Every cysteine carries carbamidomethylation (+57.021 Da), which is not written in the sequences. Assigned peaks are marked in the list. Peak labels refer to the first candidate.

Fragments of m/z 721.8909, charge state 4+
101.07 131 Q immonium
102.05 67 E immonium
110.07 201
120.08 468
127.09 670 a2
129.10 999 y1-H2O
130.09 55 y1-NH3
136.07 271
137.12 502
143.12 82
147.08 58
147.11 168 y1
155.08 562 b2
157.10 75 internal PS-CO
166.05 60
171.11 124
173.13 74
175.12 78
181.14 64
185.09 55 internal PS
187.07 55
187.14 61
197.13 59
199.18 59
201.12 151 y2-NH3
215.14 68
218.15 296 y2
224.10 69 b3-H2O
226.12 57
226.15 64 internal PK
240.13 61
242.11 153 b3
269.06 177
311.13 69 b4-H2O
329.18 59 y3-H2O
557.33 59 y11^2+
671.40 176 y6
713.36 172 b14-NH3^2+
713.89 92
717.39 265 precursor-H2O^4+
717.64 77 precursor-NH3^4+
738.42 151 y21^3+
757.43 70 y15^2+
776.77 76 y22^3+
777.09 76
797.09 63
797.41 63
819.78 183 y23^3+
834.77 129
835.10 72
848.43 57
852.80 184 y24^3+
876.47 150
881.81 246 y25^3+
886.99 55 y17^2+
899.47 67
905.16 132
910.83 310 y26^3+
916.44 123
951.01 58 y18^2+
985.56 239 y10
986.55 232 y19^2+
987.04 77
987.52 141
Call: GPSSVEDIKAKMQASIEKGGSLPKVEAK
How sure: almost certain, 99%
Competing matches: none found
Modified residues: none
Calculated mass: 2883.5376 Da
Intensity explained: 62%
Cleavages seen: 15 of 27
From protein: Nucleophosmin (NPM1, P06748)

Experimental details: organism=Homo sapiens. Recorded for this sample: material: cell lysate; method: SILAC, Q Exactive; silac pair: MCF-10A vs MCF-7. Proteolysis was carried out with trypsin. Peptide fragmentation: HCD.